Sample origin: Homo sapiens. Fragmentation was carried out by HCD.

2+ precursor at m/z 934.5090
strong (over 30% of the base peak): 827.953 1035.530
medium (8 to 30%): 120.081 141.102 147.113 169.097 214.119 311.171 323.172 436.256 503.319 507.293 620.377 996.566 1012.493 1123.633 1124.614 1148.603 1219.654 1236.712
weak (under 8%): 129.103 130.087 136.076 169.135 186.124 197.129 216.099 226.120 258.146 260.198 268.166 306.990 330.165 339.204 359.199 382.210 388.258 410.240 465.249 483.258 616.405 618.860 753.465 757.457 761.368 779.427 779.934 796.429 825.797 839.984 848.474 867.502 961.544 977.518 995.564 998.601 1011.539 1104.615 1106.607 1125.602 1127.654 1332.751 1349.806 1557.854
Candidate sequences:
#1 NVPPQIALPMYQQLQK (confidence 99%)
Elemental formula: C85H138N22O23S
Bonds covered: 8 of 15
Protein match: BRCA2 and CDKN1A-interacting protein (BCCIP, Q9P287)
Position in protein: 186-201
Observed mass: 1867.003 Da
Residues the ladder does not order: N1-V2, P4-Q5, P9-Q13, L14-Q15
Fragment annotation: 147.113 (y1), 388.258 (y3), 1035.530 (y8), 1148.603 (y9), 1219.654 (y10), 1332.751 (y11), 1557.854 (y13), 779.427 (y13²⁺), 827.953 (y14²⁺), 214.119 (b2), 311.171 (b3), 129.103 (y1-H2O), 130.087 (y1-NH3), 258.146 (y2-NH3), 186.124 (a2), 169.135 (int VP-CO), 197.129 (int VP), 226.120 (int PQ), 323.172 (int PPQ), 339.204 (int PQI), 410.240 (int PQIA), 436.256 (int PPQI), 507.293 (int PPQIA), 620.377 (int PPQIAL), 761.368 (int PMYQQL), 136.076 (immonium Y), 779.934 (y13²⁺ 13C)